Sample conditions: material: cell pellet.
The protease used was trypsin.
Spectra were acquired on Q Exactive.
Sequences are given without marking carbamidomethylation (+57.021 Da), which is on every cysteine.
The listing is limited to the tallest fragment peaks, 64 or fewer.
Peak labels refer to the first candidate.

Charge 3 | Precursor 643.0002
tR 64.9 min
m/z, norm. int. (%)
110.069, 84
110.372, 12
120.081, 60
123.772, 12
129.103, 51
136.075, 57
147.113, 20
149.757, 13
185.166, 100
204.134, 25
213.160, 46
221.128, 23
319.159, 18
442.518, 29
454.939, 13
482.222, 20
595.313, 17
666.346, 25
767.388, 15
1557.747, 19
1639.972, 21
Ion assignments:
147.113: y1
204.134: y2
319.159: y3
482.222: y4
595.313: y5
666.346: y6
767.388: y7
213.160: b2
129.103: y1-H2O
185.166: a2
120.081: imm F
136.075: imm Y
Proposed sequence: VIFTVDGNGGSLTALYDGK
Certainty: 90%
PTMs: none | Chemical formula: C86H135N21O29 | Calculated monoisotopic mass: 1925.9735 Da | Precursor mass error: +2.8 ppm | Bond coverage: 8 of 18 | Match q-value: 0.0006 | Protein: Ig-like domain-containing protein (HMPREF9195_00510, A0AA87TFS6)